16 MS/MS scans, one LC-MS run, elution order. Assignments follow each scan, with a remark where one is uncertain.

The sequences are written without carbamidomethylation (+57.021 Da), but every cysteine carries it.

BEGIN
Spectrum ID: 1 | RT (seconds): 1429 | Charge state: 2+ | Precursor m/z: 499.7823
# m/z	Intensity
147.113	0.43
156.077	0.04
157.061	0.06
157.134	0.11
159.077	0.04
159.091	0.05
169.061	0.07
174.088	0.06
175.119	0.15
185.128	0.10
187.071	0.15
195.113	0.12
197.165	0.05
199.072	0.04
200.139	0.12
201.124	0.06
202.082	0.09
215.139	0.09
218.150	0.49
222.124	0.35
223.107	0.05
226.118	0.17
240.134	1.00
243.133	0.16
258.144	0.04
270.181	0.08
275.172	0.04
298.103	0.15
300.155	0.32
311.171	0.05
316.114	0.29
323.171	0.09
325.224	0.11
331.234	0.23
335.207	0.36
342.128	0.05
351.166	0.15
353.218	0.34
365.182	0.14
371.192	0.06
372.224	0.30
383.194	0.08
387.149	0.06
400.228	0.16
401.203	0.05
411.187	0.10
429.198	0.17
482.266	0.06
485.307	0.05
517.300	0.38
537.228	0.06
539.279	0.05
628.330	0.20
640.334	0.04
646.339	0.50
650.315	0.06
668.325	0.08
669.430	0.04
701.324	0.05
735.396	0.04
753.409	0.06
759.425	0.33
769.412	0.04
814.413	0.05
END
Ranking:
- (-17.03)-QKIEGELAK | strong, 90%
Labelled peaks: y1 = 147.113, int(LA-CO) = 157.134, int(EG-CO) = 159.077, int(EG-H2O) = 169.061, int(LA) = 185.128, int(EG) = 187.071, y2-H2O = 200.139, y2-NH3 = 201.124, int(IE-CO) = 215.139, y2 = 218.150, b2-H2O = 222.124, b2-NH3 = 223.107, b2 = 240.134, int(IE) = 243.133, int(EGE-H2O) = 298.103, int(IEG) = 300.155, int(EGE) = 316.114, a3 = 325.224, y3 = 331.234, b3-H2O = 335.207, b3 = 353.218, int(GELA) = 371.192, int(IEGE) = 429.198, b4 = 482.266, y5 = 517.300, b5 = 539.279, y6-H2O = 628.330, a6 = 640.334, y6 = 646.339, b6-H2O = 650.315, b6 = 668.325, y7 = 759.425

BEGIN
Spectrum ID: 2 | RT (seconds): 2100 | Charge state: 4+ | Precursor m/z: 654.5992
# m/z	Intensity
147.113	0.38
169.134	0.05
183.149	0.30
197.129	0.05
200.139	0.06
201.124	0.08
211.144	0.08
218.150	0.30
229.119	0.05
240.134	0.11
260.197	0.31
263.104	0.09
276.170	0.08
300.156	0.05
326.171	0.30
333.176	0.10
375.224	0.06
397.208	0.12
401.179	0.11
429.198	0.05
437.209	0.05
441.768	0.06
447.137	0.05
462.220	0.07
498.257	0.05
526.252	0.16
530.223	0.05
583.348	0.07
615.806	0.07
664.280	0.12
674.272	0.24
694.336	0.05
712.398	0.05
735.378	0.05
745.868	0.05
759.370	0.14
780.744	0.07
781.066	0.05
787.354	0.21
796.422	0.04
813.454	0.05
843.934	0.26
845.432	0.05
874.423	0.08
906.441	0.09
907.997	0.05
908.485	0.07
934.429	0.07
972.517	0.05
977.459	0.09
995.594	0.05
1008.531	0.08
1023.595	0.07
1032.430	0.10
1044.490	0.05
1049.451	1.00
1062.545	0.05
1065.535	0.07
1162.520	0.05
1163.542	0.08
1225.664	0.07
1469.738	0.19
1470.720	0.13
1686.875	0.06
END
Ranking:
- FKPLDAEKPVVRPYTPISDEDAK | very strong, 99%
Labelled peaks: y1 = 147.113, y2-H2O = 200.139, y2-NH3 = 201.124, y2 = 218.150, b2 = 276.170, int(LDA) = 300.156, int(PLD) = 326.171, y3 = 333.176, int(PLDA) = 397.208, y8-NH3^2+ = 429.198, int(SDED) = 447.137, y4 = 462.220, int(PLDAE) = 526.252, y6 = 664.280, y13^2+ = 745.868, y21^3+ = 780.744, y15^2+ = 843.934, y8 = 874.423, y16^2+ = 907.997, y17^2+ = 972.517, y19^2+ = 1065.535, y22-H2O^2+ = 1225.664, y15 = 1686.875

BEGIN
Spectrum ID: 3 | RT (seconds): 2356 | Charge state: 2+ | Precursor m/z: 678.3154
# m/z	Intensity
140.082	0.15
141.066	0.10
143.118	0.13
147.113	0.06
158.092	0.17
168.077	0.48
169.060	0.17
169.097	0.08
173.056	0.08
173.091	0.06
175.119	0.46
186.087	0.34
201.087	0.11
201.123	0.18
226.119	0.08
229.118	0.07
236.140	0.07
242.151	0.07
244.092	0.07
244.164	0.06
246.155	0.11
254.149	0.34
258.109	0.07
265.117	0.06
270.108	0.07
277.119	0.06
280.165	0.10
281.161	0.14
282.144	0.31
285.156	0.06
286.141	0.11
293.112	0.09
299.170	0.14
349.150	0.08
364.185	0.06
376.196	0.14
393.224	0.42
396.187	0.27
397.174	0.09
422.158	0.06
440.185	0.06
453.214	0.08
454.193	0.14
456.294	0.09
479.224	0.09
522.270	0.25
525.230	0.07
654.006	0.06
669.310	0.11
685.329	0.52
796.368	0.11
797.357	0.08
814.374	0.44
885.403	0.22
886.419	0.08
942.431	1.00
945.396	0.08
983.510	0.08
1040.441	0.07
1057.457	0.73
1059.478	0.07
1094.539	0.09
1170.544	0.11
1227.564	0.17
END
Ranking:
- QGIDGAEYEFAR | very strong, 99%
Labelled peaks: a2 = 158.092, b2-H2O = 168.077, b2-NH3 = 169.060, int(DG) = 173.056, int(AE-CO) = 173.091, y1 = 175.119, b2 = 186.087, int(AE) = 201.087, int(ID-CO) = 201.123, int(ID) = 229.118, int(DGA) = 244.092, y2 = 246.155, int(GAE) = 258.109, int(EY-CO) = 265.117, int(EF) = 277.119, b3-H2O = 281.161, b3-NH3 = 282.144, int(GID) = 286.141, int(EY) = 293.112, b3 = 299.170, y3-NH3 = 376.196, y3 = 393.224, b4-H2O = 396.187, b4-NH3 = 397.174, int(EYE) = 422.158, int(YEF) = 440.185, b5-H2O = 453.214, b5-NH3 = 454.193, y4 = 522.270, b6-NH3 = 525.230, parent-H2O^2+ = 669.310, y5 = 685.329, y6-H2O = 796.368, y6 = 814.374, y7 = 885.403, y8 = 942.431, b9-H2O = 945.396, y9-NH3 = 1040.441, y9 = 1057.457, y10 = 1170.544, y11 = 1227.564

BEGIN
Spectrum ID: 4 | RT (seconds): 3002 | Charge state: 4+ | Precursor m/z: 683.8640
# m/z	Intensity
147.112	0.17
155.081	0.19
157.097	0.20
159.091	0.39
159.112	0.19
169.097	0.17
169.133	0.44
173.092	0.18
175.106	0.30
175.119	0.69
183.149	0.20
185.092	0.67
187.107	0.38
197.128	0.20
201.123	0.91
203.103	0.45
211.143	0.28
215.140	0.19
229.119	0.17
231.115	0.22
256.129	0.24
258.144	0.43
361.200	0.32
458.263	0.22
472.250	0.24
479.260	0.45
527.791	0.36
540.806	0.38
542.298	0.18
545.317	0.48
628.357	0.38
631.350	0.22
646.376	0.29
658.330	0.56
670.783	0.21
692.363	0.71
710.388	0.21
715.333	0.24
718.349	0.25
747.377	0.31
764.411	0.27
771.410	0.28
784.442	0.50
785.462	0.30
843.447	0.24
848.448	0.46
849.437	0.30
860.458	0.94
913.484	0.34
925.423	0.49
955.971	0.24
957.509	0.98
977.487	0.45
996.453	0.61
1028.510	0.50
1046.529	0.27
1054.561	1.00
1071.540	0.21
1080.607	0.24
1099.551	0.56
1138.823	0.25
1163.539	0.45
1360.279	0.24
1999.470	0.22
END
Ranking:
- KSKPVPVADTGPLEMQPPPAFIQER | strong, 90%
Labelled peaks: y1 = 175.119, int(TGP) = 256.129, y8^2+ = 479.260, y9^2+ = 527.791, b11^2+ = 540.806, y5 = 692.363, b14^2+ = 710.388, y7-NH3 = 843.447, y7 = 860.458, y8 = 957.509, y9 = 1054.561, b11 = 1080.607

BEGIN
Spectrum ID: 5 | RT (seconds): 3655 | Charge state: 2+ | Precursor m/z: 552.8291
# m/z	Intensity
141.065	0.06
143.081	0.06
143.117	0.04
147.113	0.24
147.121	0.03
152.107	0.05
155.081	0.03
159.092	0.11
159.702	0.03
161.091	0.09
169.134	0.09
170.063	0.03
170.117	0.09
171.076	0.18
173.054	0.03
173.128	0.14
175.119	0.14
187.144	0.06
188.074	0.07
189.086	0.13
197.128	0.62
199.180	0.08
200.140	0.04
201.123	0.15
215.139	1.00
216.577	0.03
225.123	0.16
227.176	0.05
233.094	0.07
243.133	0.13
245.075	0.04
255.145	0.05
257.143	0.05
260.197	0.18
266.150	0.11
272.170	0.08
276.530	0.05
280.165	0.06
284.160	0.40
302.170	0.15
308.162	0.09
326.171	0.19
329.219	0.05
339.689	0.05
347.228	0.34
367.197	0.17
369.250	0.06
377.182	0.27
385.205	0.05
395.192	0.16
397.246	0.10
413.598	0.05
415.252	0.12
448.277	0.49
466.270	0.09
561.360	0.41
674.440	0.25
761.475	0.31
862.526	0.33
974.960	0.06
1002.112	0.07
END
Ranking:
- ELTSLLTSLK | very strong, 99%
Labelled peaks: y1 = 147.113, int(TS-CO) = 161.091, int(TS-H2O) = 171.076, int(SL-CO) = 173.128, int(TS) = 189.086, int(LL-CO) = 199.180, int(SL) = 201.123, a2 = 215.139, b2-H2O = 225.123, int(LL) = 227.176, b2 = 243.133, y2 = 260.197, int(LTS-H2O) = 284.160, int(LTS) = 302.170, b3-H2O = 326.171, y3-H2O = 329.219, y3 = 347.228, int(LTSL) = 415.252, y4 = 448.277, y5 = 561.360, y6 = 674.440, y7 = 761.475, y8 = 862.526

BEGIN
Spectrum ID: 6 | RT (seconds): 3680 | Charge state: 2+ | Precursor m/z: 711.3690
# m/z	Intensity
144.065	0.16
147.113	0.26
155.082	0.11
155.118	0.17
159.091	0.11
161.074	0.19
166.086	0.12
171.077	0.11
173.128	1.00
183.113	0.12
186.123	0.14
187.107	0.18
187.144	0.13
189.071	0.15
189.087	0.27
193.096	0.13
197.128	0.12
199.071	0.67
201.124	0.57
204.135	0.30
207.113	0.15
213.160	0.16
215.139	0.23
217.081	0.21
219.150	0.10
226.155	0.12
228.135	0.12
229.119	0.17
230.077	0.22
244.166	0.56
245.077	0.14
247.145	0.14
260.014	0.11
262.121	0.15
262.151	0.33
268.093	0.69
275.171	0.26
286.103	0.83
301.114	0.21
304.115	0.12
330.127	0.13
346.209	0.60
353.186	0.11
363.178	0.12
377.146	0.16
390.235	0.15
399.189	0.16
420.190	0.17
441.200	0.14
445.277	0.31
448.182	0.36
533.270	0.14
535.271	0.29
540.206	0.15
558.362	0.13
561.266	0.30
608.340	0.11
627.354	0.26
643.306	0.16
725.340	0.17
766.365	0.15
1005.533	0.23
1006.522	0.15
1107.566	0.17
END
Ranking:
- DTSIADNFIVAAGK | very strong, 99%
Labelled peaks: y1 = 147.113, y2-H2O = 186.123, y2-NH3 = 187.107, a2 = 189.087, b2-H2O = 199.071, y2 = 204.135, b2 = 217.081, y3 = 275.171, b3-H2O = 286.103, int(ADN) = 301.114, b3 = 304.115, y4 = 346.209, int(DNF) = 377.146, b4-H2O = 399.189, y5 = 445.277, int(ADNF) = 448.182, y6 = 558.362, y10 = 1005.533

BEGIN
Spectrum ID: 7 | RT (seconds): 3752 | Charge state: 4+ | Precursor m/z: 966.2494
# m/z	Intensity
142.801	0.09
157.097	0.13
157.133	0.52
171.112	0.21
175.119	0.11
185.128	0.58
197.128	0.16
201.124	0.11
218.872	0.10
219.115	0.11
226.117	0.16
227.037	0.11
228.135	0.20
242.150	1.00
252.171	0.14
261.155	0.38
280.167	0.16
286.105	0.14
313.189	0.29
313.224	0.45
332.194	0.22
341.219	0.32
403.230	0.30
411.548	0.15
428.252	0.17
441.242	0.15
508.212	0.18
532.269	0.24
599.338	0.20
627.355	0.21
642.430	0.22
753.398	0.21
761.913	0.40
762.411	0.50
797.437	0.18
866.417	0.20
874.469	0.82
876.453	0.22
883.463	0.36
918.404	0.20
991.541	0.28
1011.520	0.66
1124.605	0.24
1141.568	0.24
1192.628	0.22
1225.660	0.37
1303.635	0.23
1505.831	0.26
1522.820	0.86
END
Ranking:
- ALGVASQGAGAALKDIEISTDENGAPTVTLHGTALEAANK | strong, 90%
Labelled peaks: int(GV) = 157.097, a2 = 157.133, int(LG) = 171.112, b2 = 185.128, int(IS) = 201.124, int(GAP) = 226.117, int(GVA) = 228.135, b3 = 242.150, y2 = 261.155, int(GAAL) = 313.189, a4 = 313.224, y3 = 332.194, b4 = 341.219, y4 = 403.230, int(ALKD) = 428.252, y5 = 532.269, b7 = 627.355, y15-NH3^2+ = 753.398, y15^2+ = 761.913, y15^2+ 13C = 762.411, y16^2+ = 797.437, y9 = 874.469, b11 = 883.463, y10 = 1011.520, y11 = 1124.605, y12 = 1225.660, y15 = 1522.820

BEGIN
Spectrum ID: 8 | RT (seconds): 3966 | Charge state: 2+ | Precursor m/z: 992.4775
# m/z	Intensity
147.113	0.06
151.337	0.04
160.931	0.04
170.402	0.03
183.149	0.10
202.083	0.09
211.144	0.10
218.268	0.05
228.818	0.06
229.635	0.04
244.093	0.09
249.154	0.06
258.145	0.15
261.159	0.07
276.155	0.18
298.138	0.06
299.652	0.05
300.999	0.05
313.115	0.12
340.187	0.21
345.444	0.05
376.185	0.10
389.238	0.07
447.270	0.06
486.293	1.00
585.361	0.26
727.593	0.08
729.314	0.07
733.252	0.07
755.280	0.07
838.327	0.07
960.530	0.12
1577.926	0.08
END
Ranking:
- YSSNEQDSIFIDVPLEK | strong, 90%
Labelled peaks: y1 = 147.113, int(PL-CO) = 183.149, int(SN) = 202.083, int(PL) = 211.144, int(NE) = 244.093, y2-H2O = 258.145, int(IF) = 261.159, y2 = 276.155, int(PLE) = 340.187, int(FID) = 376.185, y3 = 389.238, y4 = 486.293, y5 = 585.361, y8 = 960.530

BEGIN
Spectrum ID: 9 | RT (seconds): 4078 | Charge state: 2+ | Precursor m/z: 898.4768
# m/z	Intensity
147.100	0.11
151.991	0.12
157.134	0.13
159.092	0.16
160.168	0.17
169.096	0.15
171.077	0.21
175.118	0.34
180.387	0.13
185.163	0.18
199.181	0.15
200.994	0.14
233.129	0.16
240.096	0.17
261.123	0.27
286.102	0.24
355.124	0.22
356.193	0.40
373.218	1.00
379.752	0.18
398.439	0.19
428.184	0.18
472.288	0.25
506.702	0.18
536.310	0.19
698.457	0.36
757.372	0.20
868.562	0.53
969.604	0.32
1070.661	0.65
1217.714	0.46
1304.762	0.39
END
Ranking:
- STDSTSFTTGLILVPTR | very strong, 99%
Labelled peaks: b2-H2O = 171.077, y1 = 175.118, b3-H2O = 286.102, y3-NH3 = 356.193, y3 = 373.218, y4 = 472.288, y6 = 698.457, y8 = 868.562, y9 = 969.604, y10 = 1070.661, y11 = 1217.714, y12 = 1304.762

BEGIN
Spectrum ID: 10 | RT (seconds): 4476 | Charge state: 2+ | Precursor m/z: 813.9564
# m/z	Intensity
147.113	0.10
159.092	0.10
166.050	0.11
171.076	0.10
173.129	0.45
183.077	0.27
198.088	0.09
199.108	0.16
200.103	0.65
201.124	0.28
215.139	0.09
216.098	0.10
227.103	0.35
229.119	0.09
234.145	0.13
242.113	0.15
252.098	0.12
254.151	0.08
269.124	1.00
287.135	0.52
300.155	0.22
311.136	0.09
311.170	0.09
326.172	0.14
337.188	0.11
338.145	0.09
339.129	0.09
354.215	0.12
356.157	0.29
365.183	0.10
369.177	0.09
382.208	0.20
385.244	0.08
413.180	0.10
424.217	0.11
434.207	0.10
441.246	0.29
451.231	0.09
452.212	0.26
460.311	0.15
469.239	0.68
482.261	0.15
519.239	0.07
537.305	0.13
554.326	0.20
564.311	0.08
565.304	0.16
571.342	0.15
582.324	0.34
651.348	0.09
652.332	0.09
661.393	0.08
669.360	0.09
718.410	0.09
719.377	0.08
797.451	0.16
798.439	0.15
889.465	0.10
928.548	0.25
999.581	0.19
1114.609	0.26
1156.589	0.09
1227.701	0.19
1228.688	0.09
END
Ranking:
- AQSILDALPGSNLLSK | very strong, 99%
Labelled peaks: y1 = 147.113, b2-NH3 = 183.077, b2 = 200.103, y2 = 234.145, int(PGS) = 242.113, b3-H2O = 269.124, b3 = 287.135, int(LDA) = 300.155, int(PGSN) = 356.157, b4-H2O = 382.208, y4 = 460.311, int(PGSNL) = 469.239, int(PGSNLL) = 582.324, y6 = 661.393, y7 = 718.410, y8-H2O = 797.451, y8-NH3 = 798.439, y9 = 928.548, y10 = 999.581, y11 = 1114.609, y12 = 1227.701

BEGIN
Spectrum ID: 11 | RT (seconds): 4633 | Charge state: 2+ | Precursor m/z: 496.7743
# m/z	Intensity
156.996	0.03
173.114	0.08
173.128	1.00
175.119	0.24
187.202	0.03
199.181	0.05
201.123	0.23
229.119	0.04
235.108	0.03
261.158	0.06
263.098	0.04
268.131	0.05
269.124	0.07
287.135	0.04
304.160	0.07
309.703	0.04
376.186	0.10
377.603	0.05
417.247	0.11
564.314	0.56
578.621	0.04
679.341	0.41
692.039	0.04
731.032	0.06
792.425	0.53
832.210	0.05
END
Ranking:
- SLLDFLER | very strong, 99%
Labelled peaks: a2 = 173.128, y1 = 175.119, b2 = 201.123, int(LD) = 229.119, int(FL) = 261.158, y2-NH3 = 287.135, y2 = 304.160, int(LDF) = 376.186, y3 = 417.247, y4 = 564.314, y5 = 679.341, y6 = 792.425

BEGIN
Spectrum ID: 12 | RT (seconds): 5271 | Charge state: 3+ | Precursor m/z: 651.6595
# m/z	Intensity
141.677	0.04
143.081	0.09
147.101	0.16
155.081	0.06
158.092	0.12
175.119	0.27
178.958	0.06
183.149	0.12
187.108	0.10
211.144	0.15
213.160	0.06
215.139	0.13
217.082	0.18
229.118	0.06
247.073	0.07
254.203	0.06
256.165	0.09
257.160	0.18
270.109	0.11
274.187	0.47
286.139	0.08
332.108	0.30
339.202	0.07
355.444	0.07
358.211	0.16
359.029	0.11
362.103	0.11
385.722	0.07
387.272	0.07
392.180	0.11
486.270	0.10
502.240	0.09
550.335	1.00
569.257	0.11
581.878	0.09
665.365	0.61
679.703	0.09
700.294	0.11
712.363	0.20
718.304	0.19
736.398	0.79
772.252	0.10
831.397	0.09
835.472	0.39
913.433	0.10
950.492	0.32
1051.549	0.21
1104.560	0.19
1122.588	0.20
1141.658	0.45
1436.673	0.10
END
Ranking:
- AALTDDMLATDVADYLVR | very strong, 99%
Labelled peaks: b2 = 143.081, y1-NH3 = 158.092, y1 = 175.119, int(LV) = 213.160, int(LT) = 215.139, int(TD) = 217.082, int(DM) = 247.073, b3 = 256.165, y2-NH3 = 257.160, y2 = 274.187, int(DVA) = 286.139, int(TDD) = 332.108, b4-H2O = 339.202, int(DDM) = 362.103, y3 = 387.272, int(DYL) = 392.180, y4 = 550.335, b6-H2O = 569.257, y5 = 665.365, b7-H2O = 700.294, b7 = 718.304, y6 = 736.398, b8 = 831.397, y7 = 835.472, y8 = 950.492, y9 = 1051.549, y10-H2O = 1104.560, y10 = 1122.588

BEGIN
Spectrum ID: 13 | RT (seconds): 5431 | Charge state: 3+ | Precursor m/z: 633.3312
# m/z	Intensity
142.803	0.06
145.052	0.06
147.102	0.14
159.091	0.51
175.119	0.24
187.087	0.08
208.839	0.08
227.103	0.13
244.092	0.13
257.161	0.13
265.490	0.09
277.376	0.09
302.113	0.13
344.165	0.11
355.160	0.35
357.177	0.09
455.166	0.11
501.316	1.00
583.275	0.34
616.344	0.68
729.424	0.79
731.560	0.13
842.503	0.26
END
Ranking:
- WTPEQLDWIIDGAVVR | strong, 90%
Labelled peaks: immonium W = 159.091, y1 = 175.119, int(PE) = 227.103, int(DGA) = 244.092, y2-NH3 = 257.161, int(DW) = 302.113, int(PEQ) = 355.160, int(QLD) = 357.177, y5 = 501.316, int(PEQLD) = 583.275, y6 = 616.344, y7 = 729.424, y8 = 842.503

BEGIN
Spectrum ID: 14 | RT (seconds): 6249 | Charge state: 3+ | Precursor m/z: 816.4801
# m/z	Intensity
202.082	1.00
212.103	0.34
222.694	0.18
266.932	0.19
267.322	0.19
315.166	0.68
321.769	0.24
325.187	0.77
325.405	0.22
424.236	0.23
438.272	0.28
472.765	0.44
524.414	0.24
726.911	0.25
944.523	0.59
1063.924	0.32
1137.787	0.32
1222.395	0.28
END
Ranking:
- SNIILPNLIPTLITPPISAFNAK | weak, 60%
Labelled peaks: b2 = 202.082, int(PN) = 212.103, b3 = 315.166, int(LPN) = 325.187, y8^2+ = 424.236, int(ILPN) = 438.272, y9^2+ = 472.765, y14-NH3^2+ = 726.911, y9 = 944.523

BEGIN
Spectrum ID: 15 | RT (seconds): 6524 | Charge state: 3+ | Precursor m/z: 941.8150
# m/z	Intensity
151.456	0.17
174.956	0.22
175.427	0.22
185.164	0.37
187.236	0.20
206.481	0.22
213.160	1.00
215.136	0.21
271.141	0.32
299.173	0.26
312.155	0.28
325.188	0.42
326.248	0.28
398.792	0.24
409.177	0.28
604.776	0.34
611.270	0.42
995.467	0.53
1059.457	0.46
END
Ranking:
- VLITEIDPINALQAAMAGYEVTTM(+15.99)DK | weak, 60%
Labelled peaks: a2 = 185.164, b2 = 213.160, int(QAA) = 271.141, int(INA) = 299.173, int(PIN) = 325.188, b3 = 326.248, y3 = 409.177, y5 = 611.270, y9-CH4SO = 995.467, y9 = 1059.457

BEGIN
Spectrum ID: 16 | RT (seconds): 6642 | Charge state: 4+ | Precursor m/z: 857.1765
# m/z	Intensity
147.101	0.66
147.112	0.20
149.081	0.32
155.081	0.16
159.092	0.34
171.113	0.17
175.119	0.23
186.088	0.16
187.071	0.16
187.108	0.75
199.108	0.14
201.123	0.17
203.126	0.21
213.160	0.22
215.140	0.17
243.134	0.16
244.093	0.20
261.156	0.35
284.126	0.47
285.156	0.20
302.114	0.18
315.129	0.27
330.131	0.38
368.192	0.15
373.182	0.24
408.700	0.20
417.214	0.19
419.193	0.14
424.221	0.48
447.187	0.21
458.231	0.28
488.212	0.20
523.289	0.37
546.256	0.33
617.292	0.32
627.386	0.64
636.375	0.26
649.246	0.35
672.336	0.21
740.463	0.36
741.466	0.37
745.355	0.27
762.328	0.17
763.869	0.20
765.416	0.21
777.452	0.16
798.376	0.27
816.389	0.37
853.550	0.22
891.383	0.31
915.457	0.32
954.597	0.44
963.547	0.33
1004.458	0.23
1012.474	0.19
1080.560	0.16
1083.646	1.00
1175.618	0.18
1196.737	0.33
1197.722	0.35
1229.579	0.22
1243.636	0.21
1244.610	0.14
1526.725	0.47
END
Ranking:
- DVPTFAEAQAVADQIVMLPGEYSDIEIVYNK | strong, 90%
Labelled peaks: y1 = 147.112, a2 = 187.108, y2 = 261.156, int(PGE) = 284.126, int(ADQ) = 315.129, int(PTFA) = 417.214, int(FAEA) = 419.193, y3 = 424.221, int(PGEY) = 447.187, y4 = 523.289, int(PTFAE) = 546.256, int(PTFAEA) = 617.292, y5 = 636.375, int(PGEYSD) = 649.246, y13^2+ = 763.869, y6 = 765.416, b10-H2O = 1012.474, y9 = 1080.560, y10 = 1243.636, y13 = 1526.725

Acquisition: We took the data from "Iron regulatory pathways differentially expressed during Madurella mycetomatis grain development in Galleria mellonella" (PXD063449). The sample was prepared from Madurella mycetomatis. Madurella mycetomatis grain formation was studied in a Galleria mellonella larval infection model by transcriptomics. Sample conditions: strain: MM55; material: mycelia; treatment: iron limitation; time: 7 days; medium: iron-deplete yeast nitrogen base with glucose and glutamine, pH 6.5; extract: SDS lysate, FASP tryptic digest. Digest: trypsin. These are HCD spectra acquired on Q Exactive.